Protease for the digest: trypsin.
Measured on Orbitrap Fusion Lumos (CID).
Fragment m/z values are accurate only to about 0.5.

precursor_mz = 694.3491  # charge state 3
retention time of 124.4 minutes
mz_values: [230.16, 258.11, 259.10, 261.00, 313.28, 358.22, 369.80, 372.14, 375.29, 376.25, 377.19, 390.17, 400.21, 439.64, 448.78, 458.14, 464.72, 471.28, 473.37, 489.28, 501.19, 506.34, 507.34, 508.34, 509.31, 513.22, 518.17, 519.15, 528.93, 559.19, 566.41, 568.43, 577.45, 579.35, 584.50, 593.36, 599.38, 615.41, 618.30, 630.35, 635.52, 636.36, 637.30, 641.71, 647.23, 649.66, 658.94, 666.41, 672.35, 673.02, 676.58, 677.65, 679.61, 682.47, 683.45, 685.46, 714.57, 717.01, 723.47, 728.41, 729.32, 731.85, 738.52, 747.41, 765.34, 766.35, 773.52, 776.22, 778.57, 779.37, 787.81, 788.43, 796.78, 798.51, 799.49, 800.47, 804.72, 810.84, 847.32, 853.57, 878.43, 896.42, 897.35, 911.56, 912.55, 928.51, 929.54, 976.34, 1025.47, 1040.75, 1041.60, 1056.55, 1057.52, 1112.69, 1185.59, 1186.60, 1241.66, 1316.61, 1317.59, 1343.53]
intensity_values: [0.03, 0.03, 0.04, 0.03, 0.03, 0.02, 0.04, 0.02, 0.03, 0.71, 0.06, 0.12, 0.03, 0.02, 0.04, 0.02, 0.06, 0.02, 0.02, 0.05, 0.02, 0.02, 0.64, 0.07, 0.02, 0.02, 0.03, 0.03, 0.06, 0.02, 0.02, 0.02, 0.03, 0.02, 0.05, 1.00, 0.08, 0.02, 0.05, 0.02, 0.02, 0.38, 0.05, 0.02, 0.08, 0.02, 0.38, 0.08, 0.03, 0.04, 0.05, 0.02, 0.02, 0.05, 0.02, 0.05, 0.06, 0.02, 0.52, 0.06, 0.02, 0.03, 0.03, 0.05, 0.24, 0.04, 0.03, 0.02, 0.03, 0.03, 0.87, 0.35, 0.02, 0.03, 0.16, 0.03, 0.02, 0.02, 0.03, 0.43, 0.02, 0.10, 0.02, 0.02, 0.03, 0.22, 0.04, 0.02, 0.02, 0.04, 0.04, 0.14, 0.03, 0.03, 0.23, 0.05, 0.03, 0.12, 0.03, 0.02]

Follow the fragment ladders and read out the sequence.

Precursor at m/z 694.3491 and 3+, hence neutral mass 2080.025 Da.

y series, read from the C-terminus, starting from water plus a proton (19.018):
y1 376.25: +357.23 = K(+229.16)
y2 507.34: +131.09 = M
y3 636.36: +129.02 = E
y4 765.34: +128.98 = E
y5 896.42: +131.08 = M
y6 1025.47: +129.05 = E
The gap from the last y ion to the whole peptide (MH+) is 1055.56, which corresponds to a gap (residues unknown)

Reading from the N-terminal end, the b series starts at a proton (1.007):
b2 471.28: +470.27 = a gap that may be L/I + Q, after taking off the terminal +229.16 (this step gives no order)
b3 599.38: +128.10 = Q
b4 728.41: +129.03 = E
b5 799.49: +71.08 = A
b6 928.51: +129.02 = E
b7 1056.55: +128.04 = Q
b8 1185.59: +129.04 = E
b9 1316.61: +131.02 = M

Sequence with mass gaps: <470.27>QEAEQEMEEMK[+229.1629].

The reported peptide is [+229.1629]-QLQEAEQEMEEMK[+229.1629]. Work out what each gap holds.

- [+229.1629]-QL: calculated 470.306, observed 470.27
Its calculated mass is 2080.022 Da, and the precursor gives 2080.025.

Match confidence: secure, 99%
Identified fragments: 376.25 is y1 | 377.19 is y1 isotope | 464.72 is b6++ | 471.28 is b2 | 489.28 is y2-H2O | 507.34 is y2 | 508.34 is y2 isotope | 577.45 is y7++ | 593.36 is b8++ | 599.38 is b3 | 618.30 is y3-H2O | 636.36 is y3 | 637.30 is y3 isotope | 658.94 is b9++ | 723.47 is b10++ | 728.41 is b4 | 729.32 is b4 isotope | 747.41 is y4-H2O | 765.34 is y4 | 766.35 is y4 isotope | 787.81 is b11++ | 799.49 is b5 | 800.47 is b5 isotope | 853.57 is b12++ | 878.43 is y5-H2O | 896.42 is y5 | 897.35 is y5 isotope | 928.51 is b6 | 929.54 is b6 isotope | 1025.47 is y6 | 1056.55 is b7 | 1057.52 is b7 isotope | 1185.59 is b8 | 1186.60 is b8 isotope | 1316.61 is b9 | 1317.59 is b9 isotope